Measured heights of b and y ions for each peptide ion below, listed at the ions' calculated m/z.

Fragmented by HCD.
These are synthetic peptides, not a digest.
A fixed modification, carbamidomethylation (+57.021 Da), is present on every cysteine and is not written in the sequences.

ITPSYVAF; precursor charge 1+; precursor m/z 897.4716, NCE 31
166.086 48 y1+
215.139 238 b2+
237.123 238 y2+
336.192 48 y3+
399.224 131 b4+
499.255 107 y4+
562.287 238 b5+
661.356 297 b6+
683.340 999 y6+
732.393 107 b7+
784.388 95 y7+

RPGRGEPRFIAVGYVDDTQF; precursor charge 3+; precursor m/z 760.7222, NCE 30
166.086 676 y1+
234.146 59 b4++
254.161 294 b2+
294.145 323 y2+
327.178 999 b6++
453.754 118 b8++
619.349 147 b11++
653.348 88 b6+
668.883 235 b12++
697.394 235 b13++
778.926 411 b14++
828.460 441 b15++
885.974 646 b16++
943.487 382 b17++
985.492 970 y17++
994.011 176 b18++
1014.003 147 y18++
1058.040 176 b19++
1627.812 88 y14+

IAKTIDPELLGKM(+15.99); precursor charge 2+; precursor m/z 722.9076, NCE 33
166.053 360 y1+
185.128 170 b2+
294.148 270 y2+
313.223 240 b3+
351.170 759 y3+
402.220 20 y7++
414.271 480 b4+
434.742 10 b8++
464.254 330 y4+
491.284 10 b9++
527.355 140 b5+
577.338 180 y5+
630.847 380 y11++
642.382 420 b6+
666.366 200 y12++
706.380 30 y6+
739.435 360 b7+
803.433 999 y7+
868.477 100 b8+
918.460 260 y8+
981.562 130 b9+
1031.544 200 y9+
1094.646 110 b10+
1132.592 320 y10+
1151.667 50 b11+
1260.687 70 y11+
1279.762 30 b12+
1331.724 20 y12+

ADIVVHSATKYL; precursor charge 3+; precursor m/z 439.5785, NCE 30
132.102 210 y1+
187.071 639 b2+
295.165 599 y2+
300.155 110 b3+
410.222 999 y7++
423.260 130 y3+
459.756 480 y8++
509.290 539 y9++
524.308 90 y4+
565.832 320 y10++
595.345 130 y5+
623.346 180 y11++
682.377 410 y6+
722.383 60 b7+
819.436 360 y7+
918.504 160 y8+
1017.573 60 y9+

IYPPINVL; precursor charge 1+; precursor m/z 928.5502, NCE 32
277.155 50 b2+
471.260 20 b4+
555.350 50 y5+
652.403 999 y6+
797.456 20 b7+

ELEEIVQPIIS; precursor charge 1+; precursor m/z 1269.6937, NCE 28
243.134 150 b2+
372.177 539 b3+
429.271 679 y4+
501.219 929 b4+
557.329 320 y5+
614.303 999 b5+
713.372 739 b6+
841.430 320 b7+

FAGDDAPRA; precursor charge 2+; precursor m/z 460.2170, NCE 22
219.113 400 b2+
276.134 50 b3+
343.209 80 y3+
386.683 40 y8++
391.161 50 b4+
414.246 80 y4+
506.188 30 b5+
529.273 130 y5+
577.225 20 b6+
644.300 80 y6+
701.321 999 y7+
772.358 240 y8+

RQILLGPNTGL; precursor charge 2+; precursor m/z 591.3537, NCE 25
132.102 40 y1+
189.123 130 y2+
285.167 20 b2+
290.171 150 y3+
341.224 10 b6++
389.750 10 b7++
398.251 140 b3+
404.214 10 y4+
446.772 50 b8++
497.296 589 b9++
501.267 170 y5+
511.335 300 b4+
525.806 100 b10++
558.288 480 y6+
624.419 999 b5+
671.372 150 y7+
681.441 420 b6+
784.456 70 y8+
892.536 320 b8+
897.540 10 y9+
993.584 160 b9+
1050.605 90 b10+

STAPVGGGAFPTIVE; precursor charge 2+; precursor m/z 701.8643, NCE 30
148.060 490 y1+
189.087 40 b2+
247.129 999 y2+
260.124 50 b3+
357.177 60 b4+
360.213 50 y3+
456.245 110 b5+
513.267 110 b6+
558.313 410 y5+
570.288 70 b7+
627.310 30 b8+
698.347 150 b9+
705.382 90 y6+
845.415 340 b10+
942.468 20 b11+
947.483 20 y10+
1043.516 200 b12+
1143.604 30 y12+
1156.600 120 b13+

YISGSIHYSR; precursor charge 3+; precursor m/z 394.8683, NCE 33
175.119 220 y1+
262.151 190 y2+
277.155 40 b2+
281.640 809 y4++
338.182 180 y5++
364.187 10 b3+
381.698 130 y6++
410.209 230 y7++
425.214 779 y3+
453.725 440 y8++
510.267 20 y9++
562.273 999 y4+
675.357 150 y5+
762.389 110 y6+
819.411 120 y7+
906.443 160 y8+

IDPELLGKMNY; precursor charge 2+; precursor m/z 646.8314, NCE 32
182.081 230 y1+
229.118 210 b2+
296.124 130 y2+
427.165 70 y3+
455.214 200 b4+
532.776 999 y9++
555.260 120 y4+
568.298 190 b5+
612.281 759 y5+
725.365 539 y6+
838.449 689 y7+
967.492 200 y8+
1064.544 290 y9+

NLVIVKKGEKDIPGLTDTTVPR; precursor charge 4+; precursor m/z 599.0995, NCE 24
175.119 55 y1+
228.134 666 b2+
272.172 611 y2+
287.171 166 y5++
327.203 444 b3+
371.240 555 y3+
395.209 333 y7++
440.287 111 b4+
472.288 999 y4+
528.788 111 y10++
535.663 222 b15+++
569.345 389 b16+++
573.336 999 y5+
607.688 666 b17+++
641.370 333 b18+++
688.362 888 y6+
689.732 166 y19+++
722.755 444 y20+++
746.448 222 b14++
771.412 55 y14++
789.410 333 y7+
802.990 888 b15++
853.514 222 b16++
911.028 166 b17++

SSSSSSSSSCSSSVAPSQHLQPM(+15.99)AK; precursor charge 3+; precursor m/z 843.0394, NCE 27
175.071 97 b2+
262.103 61 b3+
349.135 85 b4+
436.167 73 b5+
462.238 439 y4+
576.795 707 y10++
590.297 61 y5+
612.314 390 y11++
705.364 219 y13++
748.880 122 y14++
792.396 97 y15++
872.411 463 y16++
915.927 609 y17++
959.443 767 y18++
1002.959 999 y19++
1046.475 853 y20++
1089.991 646 y21++
1133.507 268 y22++
1152.583 451 y10+
1177.023 244 y23++
1223.620 244 y11+